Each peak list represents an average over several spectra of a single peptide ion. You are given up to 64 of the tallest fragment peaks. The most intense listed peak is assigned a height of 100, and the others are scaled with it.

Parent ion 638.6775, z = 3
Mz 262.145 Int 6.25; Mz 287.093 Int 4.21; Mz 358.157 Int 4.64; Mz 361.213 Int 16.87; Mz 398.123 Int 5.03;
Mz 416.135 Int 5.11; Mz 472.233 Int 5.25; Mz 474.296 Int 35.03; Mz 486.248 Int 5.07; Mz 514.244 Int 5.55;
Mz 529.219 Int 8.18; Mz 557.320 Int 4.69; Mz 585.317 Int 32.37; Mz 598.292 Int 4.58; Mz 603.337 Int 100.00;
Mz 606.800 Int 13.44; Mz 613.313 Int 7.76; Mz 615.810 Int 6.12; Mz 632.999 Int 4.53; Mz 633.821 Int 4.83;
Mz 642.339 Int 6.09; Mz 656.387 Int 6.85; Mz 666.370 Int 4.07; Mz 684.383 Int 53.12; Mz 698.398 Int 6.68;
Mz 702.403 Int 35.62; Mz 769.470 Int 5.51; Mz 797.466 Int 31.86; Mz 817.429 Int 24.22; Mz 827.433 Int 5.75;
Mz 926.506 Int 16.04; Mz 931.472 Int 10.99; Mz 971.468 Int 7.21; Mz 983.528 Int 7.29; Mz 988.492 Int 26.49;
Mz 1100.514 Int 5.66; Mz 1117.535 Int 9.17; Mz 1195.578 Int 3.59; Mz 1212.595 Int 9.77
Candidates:
  VKDELVLEGNDVELVSR [secure]
Mods: none | Theoretical neutral mass: 1913.0106 Da | Share of listed intensity explained: 90% | Cleavages seen: 12 of 16
Assignments:
262.145,y2
287.093,GND internal
358.157,DEL internal
361.213,y3
416.135,EGND internal
472.233,b4
474.296,y4
486.248,KDEL internal
557.320,a5
585.317,b5
598.292,b11-NH3^2
603.337,y5
606.800,b11^2
615.810,y11^2
632.999,prec-NH3^3
656.387,a6
666.370,b6-H2O
684.383,b6
702.403,y6
769.470,a7
797.466,b7
817.429,y7
926.506,b8
931.472,y8
971.468,y9-NH3
983.528,b9
988.492,y9
1100.514,y10-NH3
1117.535,y10
1212.595,b11

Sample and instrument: Organism: Zea mays. The fragments were produced by CID.